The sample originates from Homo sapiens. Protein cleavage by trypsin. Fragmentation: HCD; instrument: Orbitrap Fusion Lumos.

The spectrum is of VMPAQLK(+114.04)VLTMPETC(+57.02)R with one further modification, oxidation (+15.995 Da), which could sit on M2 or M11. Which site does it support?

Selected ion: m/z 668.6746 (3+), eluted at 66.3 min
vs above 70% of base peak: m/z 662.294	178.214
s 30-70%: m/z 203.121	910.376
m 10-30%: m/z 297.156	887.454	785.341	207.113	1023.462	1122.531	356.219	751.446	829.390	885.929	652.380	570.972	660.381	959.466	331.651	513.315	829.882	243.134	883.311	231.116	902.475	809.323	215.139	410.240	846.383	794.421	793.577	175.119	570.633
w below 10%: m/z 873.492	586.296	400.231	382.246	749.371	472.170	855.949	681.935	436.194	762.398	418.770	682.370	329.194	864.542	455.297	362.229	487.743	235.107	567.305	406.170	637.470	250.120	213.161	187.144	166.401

The modification lies on M11, hence VMPAQLK(+114.04)VLTM(+15.99)PETC(+57.02)R. Putting the modification on M11 matches y14++ at 887.454, y7+ at 910.376 and y8+ at 1023.462; putting it on M2 does not.

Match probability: 0.99
Interpreted peaks: 175.12 is y1+ | 203.12 is a2+ | 231.12 is b2+ | 297.16 is internal PAQ | 331.65 is y5++ | 410.24 is internal PAQL | 436.19 is y3+ | 455.30 is internal LK(+114.04)V | 652.38 is internal PAQLK(+114.04) | 662.29 is y5+ | 751.45 is internal PAQLK(+114.04)V | 809.32 is y6+ | 846.38 is y7-CH4SO+ | 887.45 is y14++ | 910.38 is y7+ | 959.47 is y8-CH4SO+ | 1023.46 is y8+ | 1122.53 is y9+